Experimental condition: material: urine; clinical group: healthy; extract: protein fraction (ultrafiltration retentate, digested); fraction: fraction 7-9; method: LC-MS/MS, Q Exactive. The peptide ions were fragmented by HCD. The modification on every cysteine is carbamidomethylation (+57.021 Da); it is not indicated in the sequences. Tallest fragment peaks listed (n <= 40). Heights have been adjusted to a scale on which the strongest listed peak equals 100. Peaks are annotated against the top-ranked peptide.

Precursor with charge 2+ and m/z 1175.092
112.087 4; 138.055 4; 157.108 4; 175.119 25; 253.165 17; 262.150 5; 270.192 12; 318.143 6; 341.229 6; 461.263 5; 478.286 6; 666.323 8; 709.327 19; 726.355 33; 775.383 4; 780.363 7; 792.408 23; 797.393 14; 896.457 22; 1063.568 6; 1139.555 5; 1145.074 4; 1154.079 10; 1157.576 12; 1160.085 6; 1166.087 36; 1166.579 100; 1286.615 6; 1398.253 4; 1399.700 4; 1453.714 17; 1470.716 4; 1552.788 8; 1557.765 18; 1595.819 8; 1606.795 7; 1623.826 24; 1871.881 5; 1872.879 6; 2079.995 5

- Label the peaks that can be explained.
  112.087 [immonium R-NH3], 157.108 [y1-H2O], 175.119 [y1], 253.165 [b2-NH3], 262.150 [y2], 270.192 [b2], 318.143 [internal PGY], 341.229 [b3], 461.263 [b4-NH3], 478.286 [b4], 709.327 [y6-NH3], 726.355 [y6], 775.383 [b7-NH3], 780.363 [y7-NH3], 792.408 [b7], 797.393 [y7], 896.457 [y8], 1063.568 [b10], 1139.555 [y10], 1166.087 [prec-H2O^2+], 1166.579 [prec-NH3^2+], 1286.615 [y11], 1399.700 [y12], 1453.714 [b13], 1470.716 [y13], 1552.788 [b14], 1557.765 [y14], 1595.819 [a15], 1606.795 [b15-NH3], 1623.826 [b15], 1871.881 [y17], 1872.879 [y17 iso1], 2079.995 [y19]

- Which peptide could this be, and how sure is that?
  LRAHGQESAIFNEVAPGYFSR
Probability correct: 99%
Could also be: n/a

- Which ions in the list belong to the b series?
  b2, b3, b4, b7, b10, b13, b14 and b15.

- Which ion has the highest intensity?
  Identity of m/z 1166.579: prec-NH3^2+ - the whole peptide after loss of ammonia.

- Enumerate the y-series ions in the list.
  y1, y2, y6, y7, y8, y10, y11, y12, y13, y14, y17 and y19.

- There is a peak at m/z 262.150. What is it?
  Assignment for m/z 262.150: y2, i.e. the last 2 residues (SR), charge 1+.